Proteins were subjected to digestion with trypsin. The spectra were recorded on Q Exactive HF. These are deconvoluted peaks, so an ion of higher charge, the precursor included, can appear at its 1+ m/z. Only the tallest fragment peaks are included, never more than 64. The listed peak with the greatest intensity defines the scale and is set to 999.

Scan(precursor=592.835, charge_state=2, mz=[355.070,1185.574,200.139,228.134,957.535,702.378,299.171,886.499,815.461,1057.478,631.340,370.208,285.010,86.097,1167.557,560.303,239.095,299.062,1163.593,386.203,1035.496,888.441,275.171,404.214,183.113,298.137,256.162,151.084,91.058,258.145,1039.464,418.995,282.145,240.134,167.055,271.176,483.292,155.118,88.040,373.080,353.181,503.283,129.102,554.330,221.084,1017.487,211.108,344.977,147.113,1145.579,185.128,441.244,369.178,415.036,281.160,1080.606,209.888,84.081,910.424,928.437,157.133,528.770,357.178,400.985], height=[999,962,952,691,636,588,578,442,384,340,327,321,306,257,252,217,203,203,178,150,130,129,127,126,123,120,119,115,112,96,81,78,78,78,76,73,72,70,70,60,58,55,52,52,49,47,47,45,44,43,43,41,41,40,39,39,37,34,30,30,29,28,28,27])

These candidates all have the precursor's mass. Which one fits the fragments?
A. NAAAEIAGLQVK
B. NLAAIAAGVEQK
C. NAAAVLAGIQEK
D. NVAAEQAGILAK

Option: B; peptide: NLAAIAAGVEQK.

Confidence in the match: 99%
Fragment ions: 84.081 is K-NH3 immonium | 86.097 is L/I immonium | 129.102 is y1-H2O | 147.113 is y1 | 157.133 is int(LA-CO) | 185.128 is int(LA) | 200.139 is a2 | 211.108 is b2-NH3 | 228.134 is b2 | 258.145 is y2-NH3 | 271.176 is a3 | 275.171 is y2 | 281.160 is b3-H2O | 282.145 is b3-NH3 | 299.171 is b3 | 353.181 is b4-NH3 | 357.178 is int(VEQ) | 370.208 is b4 | 386.203 is y3-H2O | 404.214 is y3 | 483.292 is b5 | 503.283 is y4 | 554.330 is b6 | 560.303 is y5 | 631.340 is y6 | 702.378 is y7 | 815.461 is y8 | 886.499 is y9 | 957.535 is y10